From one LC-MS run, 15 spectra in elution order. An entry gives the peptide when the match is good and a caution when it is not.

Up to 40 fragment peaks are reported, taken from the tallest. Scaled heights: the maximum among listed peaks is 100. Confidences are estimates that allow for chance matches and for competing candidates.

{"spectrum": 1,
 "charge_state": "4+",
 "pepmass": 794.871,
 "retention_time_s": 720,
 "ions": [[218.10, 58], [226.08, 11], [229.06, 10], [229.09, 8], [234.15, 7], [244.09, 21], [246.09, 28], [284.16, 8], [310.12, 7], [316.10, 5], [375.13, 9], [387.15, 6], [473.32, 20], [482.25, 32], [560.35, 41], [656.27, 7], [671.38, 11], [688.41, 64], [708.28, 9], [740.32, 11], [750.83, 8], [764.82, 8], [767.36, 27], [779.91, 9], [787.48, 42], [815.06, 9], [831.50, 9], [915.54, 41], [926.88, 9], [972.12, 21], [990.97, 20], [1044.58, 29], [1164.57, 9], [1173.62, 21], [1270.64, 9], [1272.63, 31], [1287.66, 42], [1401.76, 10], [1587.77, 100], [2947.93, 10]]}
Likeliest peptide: NMENNNNNDNNKNSSALNEEQVQSGIKR selected as M+1
Reliability: 70%
Runners-up: anything else - 30%
Ion assignments: 218.10: a2; 226.08: internal-EN-H2O; 229.06: b2-NH3; 229.09: internal-NN; 244.09: internal-EN; 246.09: b2; 375.13: b3; 387.15: internal-EEQ; 473.32: y4; 560.35: y5; 671.38: y6-NH3; 688.41: y6; 779.91: y14²⁺; 787.48: y7; 915.54: y8; 1044.58: y9; 1164.57: y21-NH3²⁺; 1173.62: y10; 1270.64: y11-NH3; 1287.66: y11

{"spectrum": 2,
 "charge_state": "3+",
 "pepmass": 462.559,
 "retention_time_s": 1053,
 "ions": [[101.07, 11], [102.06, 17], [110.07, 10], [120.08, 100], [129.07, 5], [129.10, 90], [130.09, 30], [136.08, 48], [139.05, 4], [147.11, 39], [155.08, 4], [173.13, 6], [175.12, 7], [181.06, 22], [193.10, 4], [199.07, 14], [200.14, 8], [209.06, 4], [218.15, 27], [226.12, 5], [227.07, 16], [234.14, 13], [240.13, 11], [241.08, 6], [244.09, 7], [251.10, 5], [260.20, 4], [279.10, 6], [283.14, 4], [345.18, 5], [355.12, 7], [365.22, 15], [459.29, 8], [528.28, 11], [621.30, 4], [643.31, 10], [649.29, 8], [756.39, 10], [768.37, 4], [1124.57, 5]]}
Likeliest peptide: EDQEKLDYFAK
Reliability: 90%
Ion assignments: 101.07: immonium Q; 102.06: a1; 120.08: immonium F; 129.10: y1-H2O; 130.09: y1-NH3; 136.08: immonium Y; 147.11: y1; 200.14: y2-H2O; 218.15: y2; 227.07: b2-H2O; 244.09: internal-DQ; 251.10: internal-DY-CO; 279.10: internal-DY; 355.12: b3-H2O; 365.22: y3; 528.28: y4; 643.31: y5; 756.39: y6; 1124.57: y9-NH3

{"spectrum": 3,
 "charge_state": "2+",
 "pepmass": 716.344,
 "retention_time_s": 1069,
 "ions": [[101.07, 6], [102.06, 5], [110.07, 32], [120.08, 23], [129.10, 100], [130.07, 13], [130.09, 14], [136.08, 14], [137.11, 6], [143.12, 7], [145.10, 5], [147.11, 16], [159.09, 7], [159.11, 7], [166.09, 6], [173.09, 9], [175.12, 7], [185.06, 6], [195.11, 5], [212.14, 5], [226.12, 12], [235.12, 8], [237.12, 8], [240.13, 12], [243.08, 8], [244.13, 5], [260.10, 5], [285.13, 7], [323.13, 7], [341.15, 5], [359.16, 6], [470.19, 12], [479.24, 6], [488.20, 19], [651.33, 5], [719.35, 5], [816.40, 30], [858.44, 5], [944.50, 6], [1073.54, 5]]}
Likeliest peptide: DDKEKPPHFTAF
Reliability: 90%
Ion assignments: 102.06: immonium E; 110.07: immonium H; 120.08: immonium F; 166.09: y1; 237.12: y2; 341.15: b3-H2O; 359.16: b3; 470.19: b4-H2O; 479.24: internal-PPHF; 488.20: b4; 651.33: internal-PPHFTA; 719.35: y6; 816.40: y7; 944.50: y8; 1073.54: y9

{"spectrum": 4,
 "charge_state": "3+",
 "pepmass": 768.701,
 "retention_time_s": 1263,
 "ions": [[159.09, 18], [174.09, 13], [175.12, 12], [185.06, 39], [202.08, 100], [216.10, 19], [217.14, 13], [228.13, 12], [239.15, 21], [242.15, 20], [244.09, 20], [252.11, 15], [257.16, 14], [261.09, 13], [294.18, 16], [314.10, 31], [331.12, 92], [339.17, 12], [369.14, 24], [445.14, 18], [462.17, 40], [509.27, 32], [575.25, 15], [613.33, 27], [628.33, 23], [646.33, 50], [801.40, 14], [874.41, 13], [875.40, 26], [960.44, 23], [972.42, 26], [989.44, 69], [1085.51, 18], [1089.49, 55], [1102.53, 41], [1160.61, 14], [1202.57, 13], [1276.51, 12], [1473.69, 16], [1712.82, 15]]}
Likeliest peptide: SNEMIQKEEILNNN(deam)HNTFK
Reliability: 80%
Runners-up: SNEMIQKEEILNN(deam)NHNTFK - 15%
The site of the modification is ambiguous.
Ion assignments (top candidate): 174.09: a2; 185.06: b2-NH3; 202.08: b2; 216.10: internal-NT; 228.13: internal-LN; 242.15: internal-IQ; 244.09: internal-NE; 252.11: internal-HN; 257.16: internal-QK; 261.09: internal-EM; 294.18: y2; 314.10: b3-NH3; 331.12: b3; 445.14: b4-NH3; 462.17: b4; 509.27: y4; 575.25: b5; 646.33: y5; 801.40: y13²⁺; 875.40: y7; 960.44: b8; 972.42: y8-NH3; 989.44: y8; 1085.51: y9-NH3; 1089.49: b9; 1102.53: y9; 1202.57: b10; 1473.69: y12; 1712.82: y14-NH3

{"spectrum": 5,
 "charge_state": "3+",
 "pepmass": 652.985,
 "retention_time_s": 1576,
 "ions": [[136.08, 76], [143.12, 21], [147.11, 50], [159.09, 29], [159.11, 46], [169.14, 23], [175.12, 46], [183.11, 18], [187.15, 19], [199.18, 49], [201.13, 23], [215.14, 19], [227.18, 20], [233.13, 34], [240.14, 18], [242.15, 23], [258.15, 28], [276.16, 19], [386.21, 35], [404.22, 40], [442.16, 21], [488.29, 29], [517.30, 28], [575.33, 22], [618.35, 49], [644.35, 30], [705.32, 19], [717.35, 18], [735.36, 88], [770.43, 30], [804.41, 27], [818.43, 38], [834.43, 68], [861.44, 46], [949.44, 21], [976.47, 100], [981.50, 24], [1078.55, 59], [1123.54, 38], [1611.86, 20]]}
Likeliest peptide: KLM(ox)VSC(cam)VFN(deam)GGETIQEK
Reliability: 90%
Ion assignments: 147.11: y1; 187.15: internal-TI-CO; 215.14: internal-TI; 242.15: internal-IQ; 258.15: y2-H2O; 276.16: y2; 386.21: y3-H2O; 404.22: y3; 488.29: b4; 517.30: y4; 575.33: b5; 618.35: y5; 717.35: b6-H2O; 735.36: b6; 770.43: b7-CH4SO; 804.41: y7; 834.43: b7; 861.44: y8; 976.47: y9; 981.50: b8; 1123.54: y10

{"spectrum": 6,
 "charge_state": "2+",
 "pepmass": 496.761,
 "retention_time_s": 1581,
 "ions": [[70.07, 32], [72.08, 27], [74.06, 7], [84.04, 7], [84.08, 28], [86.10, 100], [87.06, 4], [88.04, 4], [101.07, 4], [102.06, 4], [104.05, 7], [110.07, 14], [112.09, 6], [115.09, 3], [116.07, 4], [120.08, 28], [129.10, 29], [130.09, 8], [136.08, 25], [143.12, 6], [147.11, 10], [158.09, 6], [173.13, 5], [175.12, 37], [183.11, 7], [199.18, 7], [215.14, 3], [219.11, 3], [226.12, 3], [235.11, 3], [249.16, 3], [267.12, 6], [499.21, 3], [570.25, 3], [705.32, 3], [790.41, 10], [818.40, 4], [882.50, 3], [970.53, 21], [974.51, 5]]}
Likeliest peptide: none found

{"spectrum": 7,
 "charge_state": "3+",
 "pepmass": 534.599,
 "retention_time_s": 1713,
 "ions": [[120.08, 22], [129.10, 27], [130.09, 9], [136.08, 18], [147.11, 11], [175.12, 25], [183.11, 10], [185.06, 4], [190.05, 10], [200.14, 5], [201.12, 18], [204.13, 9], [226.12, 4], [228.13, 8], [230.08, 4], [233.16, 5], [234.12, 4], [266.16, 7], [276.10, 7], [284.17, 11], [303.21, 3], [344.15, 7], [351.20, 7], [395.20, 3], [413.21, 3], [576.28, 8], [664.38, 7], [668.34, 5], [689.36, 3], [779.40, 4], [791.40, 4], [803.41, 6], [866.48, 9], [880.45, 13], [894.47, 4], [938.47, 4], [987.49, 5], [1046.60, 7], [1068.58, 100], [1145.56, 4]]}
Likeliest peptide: IDDIN(deam)NLNIYEHK
Reliability: 55%
Runners-up: IDDINN(deam)LNIYEHK - 40%
The site of the modification is ambiguous.
Ion assignments (top candidate): 129.10: y1-H2O; 130.09: y1-NH3; 136.08: immonium Y; 147.11: y1; 201.12: a2; 266.16: y2-H2O; 284.17: y2; 344.15: b3; 395.20: y3-H2O; 413.21: y3; 576.28: y4; 689.36: y5; 803.41: y6; 1145.56: y9

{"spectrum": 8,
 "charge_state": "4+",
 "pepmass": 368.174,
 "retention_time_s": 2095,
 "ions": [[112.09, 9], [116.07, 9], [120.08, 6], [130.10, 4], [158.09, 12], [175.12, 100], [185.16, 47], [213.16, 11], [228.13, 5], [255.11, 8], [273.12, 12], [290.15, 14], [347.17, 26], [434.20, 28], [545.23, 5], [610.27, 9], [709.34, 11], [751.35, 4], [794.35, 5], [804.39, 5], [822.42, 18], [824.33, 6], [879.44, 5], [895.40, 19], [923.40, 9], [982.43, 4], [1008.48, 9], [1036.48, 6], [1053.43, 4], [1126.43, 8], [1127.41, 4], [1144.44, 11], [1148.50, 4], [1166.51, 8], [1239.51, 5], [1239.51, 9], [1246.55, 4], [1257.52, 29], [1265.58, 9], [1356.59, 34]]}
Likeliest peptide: LVLNIC(cam)VGESGDR with a calcium ion in place of two protons (+37.947 Da); the site is not settled
Reliability: 90%
Ion assignments: 112.09: immonium R-NH3; 158.09: y1-NH3; 175.12: y1; 185.16: a2; 213.16: b2; 228.13: internal-LN; 273.12: y2-NH3; 290.15: y2; 347.17: y3; 434.20: y4; 1008.48: a9; 1036.48: b9; 1126.43: y10-H2O; 1127.41: y10-NH3; 1144.44: y10; 1239.51: y11-H2O; 1257.52: y11; 1356.59: y12

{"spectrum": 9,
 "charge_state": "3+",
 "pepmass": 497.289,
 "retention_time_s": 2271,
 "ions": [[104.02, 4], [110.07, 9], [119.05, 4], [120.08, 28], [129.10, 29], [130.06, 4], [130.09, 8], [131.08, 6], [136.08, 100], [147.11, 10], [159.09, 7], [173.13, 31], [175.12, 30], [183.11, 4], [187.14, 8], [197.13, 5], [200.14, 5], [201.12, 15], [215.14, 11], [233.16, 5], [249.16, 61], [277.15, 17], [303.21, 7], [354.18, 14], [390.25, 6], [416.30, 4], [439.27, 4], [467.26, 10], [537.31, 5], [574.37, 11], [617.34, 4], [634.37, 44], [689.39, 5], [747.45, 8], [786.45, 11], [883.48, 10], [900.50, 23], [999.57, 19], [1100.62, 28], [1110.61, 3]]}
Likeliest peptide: IYITVH(ox)IPFSKR
Reliability: 90%
Ion assignments: 110.07: immonium H; 120.08: immonium F; 136.08: immonium Y; 173.13: internal-TV-CO; 175.12: y1; 183.11: internal-TV-H2O; 187.14: internal-IT-CO; 197.13: internal-IT-H2O; 201.12: internal-TV; 215.14: internal-IT; 249.16: a2; 277.15: b2; 303.21: y2; 354.18: internal-TVH(ox); 467.26: internal-ITVH(ox); 537.31: y4; 617.34: y5-NH3; 634.37: y5; 747.45: y6; 883.48: y7-NH3; 900.50: y7; 999.57: y8; 1100.62: b9

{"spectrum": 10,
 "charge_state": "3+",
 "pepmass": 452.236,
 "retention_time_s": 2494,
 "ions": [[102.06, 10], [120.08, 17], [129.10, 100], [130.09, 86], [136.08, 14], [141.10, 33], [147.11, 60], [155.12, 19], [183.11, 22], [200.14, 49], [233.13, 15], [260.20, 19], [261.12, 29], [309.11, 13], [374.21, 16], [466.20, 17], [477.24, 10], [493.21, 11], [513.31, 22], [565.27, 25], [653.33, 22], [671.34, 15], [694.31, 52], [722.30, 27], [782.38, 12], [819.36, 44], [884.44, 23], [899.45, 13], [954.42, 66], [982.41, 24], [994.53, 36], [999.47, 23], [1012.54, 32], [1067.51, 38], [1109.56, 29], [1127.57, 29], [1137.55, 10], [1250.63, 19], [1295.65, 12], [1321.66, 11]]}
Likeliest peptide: NLDLVEPYILK + a calcium ion in place of two protons (+37.947 Da) (site open)
Reliability: 90%
Ion assignments: 129.10: y1-H2O; 130.09: y1-NH3; 136.08: immonium Y; 147.11: y1; 200.14: a2; 233.13: internal-PY-CO; 260.20: y2; 261.12: internal-PY; 374.21: internal-PYI; 694.31: a6; 722.30: b6; 782.38: y6-H2O; 819.36: b7; 899.45: y7; 954.42: a8; 982.41: b8; 994.53: y8-H2O; 1012.54: y8; 1109.56: y9-H2O; 1127.57: y9

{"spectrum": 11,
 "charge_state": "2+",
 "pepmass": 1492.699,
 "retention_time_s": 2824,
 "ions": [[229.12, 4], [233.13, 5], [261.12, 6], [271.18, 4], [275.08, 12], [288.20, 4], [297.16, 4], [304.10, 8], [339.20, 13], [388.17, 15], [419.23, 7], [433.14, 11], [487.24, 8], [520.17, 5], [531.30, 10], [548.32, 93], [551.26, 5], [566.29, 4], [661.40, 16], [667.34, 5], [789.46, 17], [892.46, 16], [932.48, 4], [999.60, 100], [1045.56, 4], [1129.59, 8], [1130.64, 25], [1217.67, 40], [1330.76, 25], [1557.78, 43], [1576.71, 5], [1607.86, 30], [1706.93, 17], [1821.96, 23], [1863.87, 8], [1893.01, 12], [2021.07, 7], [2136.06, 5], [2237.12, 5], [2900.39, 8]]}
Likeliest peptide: C(cam)E(me)ESNNTDQADVNYLSMPIQIPYLR
Reliability: 85%
Runners-up: anything else - 15%
Ion assignments: 233.13: internal-PY-CO; 261.12: internal-PY; 271.18: y2-NH3; 288.20: y2; 304.10: b2; 339.20: internal-PIQ; 433.14: b3; 520.17: b4; 531.30: y4-NH3; 548.32: y4; 661.40: y5; 789.46: y6; 999.60: y8; 1130.64: y9; 1217.67: y10; 1330.76: y11; 1607.86: y13; 1706.93: y14; 1821.96: y15; 1893.01: y16; 2021.07: y17; 2237.12: y19

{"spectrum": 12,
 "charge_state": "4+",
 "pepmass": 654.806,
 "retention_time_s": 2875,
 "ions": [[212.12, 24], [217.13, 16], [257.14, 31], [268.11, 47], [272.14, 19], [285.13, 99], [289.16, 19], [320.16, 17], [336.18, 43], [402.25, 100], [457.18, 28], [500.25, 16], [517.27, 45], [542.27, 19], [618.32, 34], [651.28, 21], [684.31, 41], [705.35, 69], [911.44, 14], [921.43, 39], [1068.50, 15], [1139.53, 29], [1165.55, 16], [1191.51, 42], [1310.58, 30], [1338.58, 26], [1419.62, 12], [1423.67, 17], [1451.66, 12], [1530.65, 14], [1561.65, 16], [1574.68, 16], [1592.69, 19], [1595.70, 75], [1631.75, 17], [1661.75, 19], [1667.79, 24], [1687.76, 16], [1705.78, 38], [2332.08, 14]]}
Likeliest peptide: FHGDLNNILEFIPFSESTDLNR and a calcium ion in place of two protons (+37.947 Da), position not fixed by the fragments
Reliability: 90%
Ion assignments: 257.14: a2; 272.14: y2-NH3; 285.13: b2; 289.16: y2; 402.25: y3; 457.18: b4; 500.25: y4-NH3; 517.27: y4; 618.32: y5; 684.31: b6; 705.35: y6; 911.44: b8; 921.43: y8; 1068.50: y9; 1165.55: y10; 1191.51: b10; 1310.58: a11; 1338.58: b11; 1423.67: a12; 1451.66: b12; 1574.68: y13-H2O; 1592.69: y13; 1687.76: y14-H2O; 1705.78: y14; 2332.08: y20

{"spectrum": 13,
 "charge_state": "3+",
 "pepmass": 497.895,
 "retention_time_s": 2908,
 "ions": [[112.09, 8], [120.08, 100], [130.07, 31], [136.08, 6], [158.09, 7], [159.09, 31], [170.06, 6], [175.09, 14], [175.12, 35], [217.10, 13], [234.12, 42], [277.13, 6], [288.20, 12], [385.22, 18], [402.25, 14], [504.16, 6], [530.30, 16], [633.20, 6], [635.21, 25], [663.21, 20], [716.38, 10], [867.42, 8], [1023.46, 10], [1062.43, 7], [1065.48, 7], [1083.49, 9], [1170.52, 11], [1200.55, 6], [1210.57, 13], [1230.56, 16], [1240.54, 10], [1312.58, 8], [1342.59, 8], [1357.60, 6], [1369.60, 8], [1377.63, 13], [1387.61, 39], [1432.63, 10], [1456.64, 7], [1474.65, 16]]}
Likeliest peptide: NFFSELWQNIR plus a calcium ion in place of two protons (+37.947 Da), site not determined
Reliability: 90%
Ion assignments: 112.09: immonium R-NH3; 120.08: immonium F; 158.09: y1-NH3; 159.09: immonium W; 175.12: y1; 234.12: a2; 288.20: y2; 385.22: y3-NH3; 402.25: y3; 530.30: y4; 635.21: a5; 663.21: b5; 716.38: y5; 1065.48: y8-H2O; 1083.49: y8; 1230.56: y9; 1377.63: y10

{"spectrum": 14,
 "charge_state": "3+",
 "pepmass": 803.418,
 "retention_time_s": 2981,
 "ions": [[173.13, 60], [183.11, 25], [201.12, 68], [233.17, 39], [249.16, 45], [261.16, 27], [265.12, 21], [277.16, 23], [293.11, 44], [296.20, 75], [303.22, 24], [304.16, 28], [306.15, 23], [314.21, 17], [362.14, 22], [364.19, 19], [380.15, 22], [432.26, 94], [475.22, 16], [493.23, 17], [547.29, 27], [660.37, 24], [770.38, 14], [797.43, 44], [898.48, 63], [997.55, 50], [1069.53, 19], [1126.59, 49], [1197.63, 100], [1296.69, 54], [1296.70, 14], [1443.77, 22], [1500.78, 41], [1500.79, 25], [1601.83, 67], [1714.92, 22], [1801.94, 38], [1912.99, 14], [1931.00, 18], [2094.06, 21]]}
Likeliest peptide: ISLYESLTGFVAEVTHLDERK selected as M+1
Reliability: 99%
Ion assignments: 173.13: a2; 183.11: b2-H2O; 201.12: b2; 249.16: internal-LY-CO; 265.12: internal-YE-CO; 277.16: internal-LY; 293.11: internal-YE; 296.20: b3-H2O; 303.22: y2; 306.15: internal-TGF; 314.21: b3; 362.14: internal-YES-H2O; 364.19: internal-SLY; 380.15: internal-YES; 432.26: y3; 493.23: internal-SLYE; 547.29: y4; 660.37: y5; 797.43: y6; 898.48: y7; 997.55: y8; 1126.59: y9; 1197.63: y10; 1296.69: y11; 1443.77: y12; 1500.78: y13; 1601.83: y14; 1714.92: y15; 1801.94: y16; 1912.99: y17-H2O; 1931.00: y17; 2094.06: y18

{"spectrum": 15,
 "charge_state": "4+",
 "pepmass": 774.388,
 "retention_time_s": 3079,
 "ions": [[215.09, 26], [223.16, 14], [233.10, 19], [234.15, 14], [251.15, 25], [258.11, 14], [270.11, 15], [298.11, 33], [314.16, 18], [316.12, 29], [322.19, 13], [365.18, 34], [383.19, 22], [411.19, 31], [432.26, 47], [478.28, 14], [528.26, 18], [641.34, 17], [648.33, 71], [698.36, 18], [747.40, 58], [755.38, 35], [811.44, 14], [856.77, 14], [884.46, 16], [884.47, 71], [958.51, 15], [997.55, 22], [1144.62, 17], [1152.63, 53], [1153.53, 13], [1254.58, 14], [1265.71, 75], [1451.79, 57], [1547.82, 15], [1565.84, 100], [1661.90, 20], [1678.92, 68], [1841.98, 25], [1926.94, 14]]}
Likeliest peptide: EGELVFGVAH(ox)IFASFNDTFIHVTDLSGR
Reliability: 30%
Runners-up: anything else - 70%
Ion assignments: 298.11: b3-H2O; 316.12: b3; 411.19: b4-H2O; 432.26: y4; 648.33: y6; 747.40: y7; 755.38: y20³⁺; 884.46: y8; 997.55: y9; 1144.62: y10; 1926.94: y17

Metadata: The sample is from Plasmodium falciparum 3D7. Recorded for this sample: strain: 3D7; genotype: PfMed31 HA-tagged; treatment: bait: PfMed31-HA. Digestion enzyme: trypsin. These spectra were measured on Q Exactive.